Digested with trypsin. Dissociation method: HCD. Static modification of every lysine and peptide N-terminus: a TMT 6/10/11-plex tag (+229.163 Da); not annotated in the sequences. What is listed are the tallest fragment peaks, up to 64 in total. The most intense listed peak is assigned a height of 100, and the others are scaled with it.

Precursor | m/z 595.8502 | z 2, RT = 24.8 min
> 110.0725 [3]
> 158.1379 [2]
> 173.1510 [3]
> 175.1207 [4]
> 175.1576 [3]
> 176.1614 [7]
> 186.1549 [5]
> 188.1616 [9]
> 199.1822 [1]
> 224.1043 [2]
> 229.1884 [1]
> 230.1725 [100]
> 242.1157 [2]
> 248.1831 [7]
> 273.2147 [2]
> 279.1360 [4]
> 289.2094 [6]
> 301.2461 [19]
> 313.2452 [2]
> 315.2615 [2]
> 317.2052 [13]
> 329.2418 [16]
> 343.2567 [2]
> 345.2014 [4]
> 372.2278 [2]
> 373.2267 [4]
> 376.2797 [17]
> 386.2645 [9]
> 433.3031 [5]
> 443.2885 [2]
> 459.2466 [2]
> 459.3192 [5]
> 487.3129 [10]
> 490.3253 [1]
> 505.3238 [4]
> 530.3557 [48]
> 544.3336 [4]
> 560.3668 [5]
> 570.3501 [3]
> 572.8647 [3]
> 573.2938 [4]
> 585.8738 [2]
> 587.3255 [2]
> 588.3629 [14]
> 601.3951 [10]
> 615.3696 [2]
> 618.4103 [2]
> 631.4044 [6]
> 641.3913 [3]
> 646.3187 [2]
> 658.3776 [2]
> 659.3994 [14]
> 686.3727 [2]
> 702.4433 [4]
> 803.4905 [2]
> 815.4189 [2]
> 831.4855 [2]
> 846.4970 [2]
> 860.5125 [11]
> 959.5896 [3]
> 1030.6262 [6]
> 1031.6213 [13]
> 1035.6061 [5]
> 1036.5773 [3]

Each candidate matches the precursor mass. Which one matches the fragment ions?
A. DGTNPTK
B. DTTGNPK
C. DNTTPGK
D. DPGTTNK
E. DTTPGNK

C
The number of matched b and y ions is 4 for A, 5 for B, 8 for C, 5 for D and 6 for E.

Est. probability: 99%
Peak assignments:
m/z 376.2797: y1
m/z 433.3031: y2
m/z 530.3557: y3
m/z 631.4044: y4
m/z 846.4970: y6
m/z 345.2014: b1
m/z 459.2466: b2
m/z 815.4189: b6
m/z 317.2052: a1
m/z 230.1725: tag ion
Probable co-eluting peptide: VGTTAPGK/2 at m/z 594.88, with b2 386.2645, b3 487.3129, b4 588.3629, y4 601.3951, b5 659.3994, y5 702.4433, y6 803.4905, y7 860.5125